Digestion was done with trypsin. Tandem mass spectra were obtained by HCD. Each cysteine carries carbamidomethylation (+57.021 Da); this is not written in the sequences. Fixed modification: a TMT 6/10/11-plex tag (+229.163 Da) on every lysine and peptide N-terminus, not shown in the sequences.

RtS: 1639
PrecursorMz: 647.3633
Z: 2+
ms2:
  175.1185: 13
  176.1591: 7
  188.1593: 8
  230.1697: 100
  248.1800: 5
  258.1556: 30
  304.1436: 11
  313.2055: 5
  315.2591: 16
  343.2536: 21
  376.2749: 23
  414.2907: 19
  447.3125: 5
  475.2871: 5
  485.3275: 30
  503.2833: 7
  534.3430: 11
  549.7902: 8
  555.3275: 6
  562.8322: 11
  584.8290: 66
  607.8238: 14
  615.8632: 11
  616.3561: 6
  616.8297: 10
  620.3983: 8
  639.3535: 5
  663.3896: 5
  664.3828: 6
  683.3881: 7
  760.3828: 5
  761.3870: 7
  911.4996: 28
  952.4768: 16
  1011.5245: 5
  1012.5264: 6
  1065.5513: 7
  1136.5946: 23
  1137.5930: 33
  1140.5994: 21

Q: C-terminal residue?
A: Lysine, K.

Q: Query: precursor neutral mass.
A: Take the m/z, subtract 1.00728, multiply what remains by 2, and you get 1292.712 Da.

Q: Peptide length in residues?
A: It contains 7 residues.

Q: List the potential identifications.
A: LCQESAK
Reliability: high

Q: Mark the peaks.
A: 230.1697 is whole tag, 315.2591 is a1, 343.2536 is b1, 376.2749 is y1, 447.3125 is y2, 475.2871 is a2, 503.2833 is b2, 534.3430 is y3, 663.3896 is y4, 760.3828 is b4

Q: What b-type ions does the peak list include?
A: b1, b2 and b4.

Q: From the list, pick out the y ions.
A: y1, y2, y3 and y4.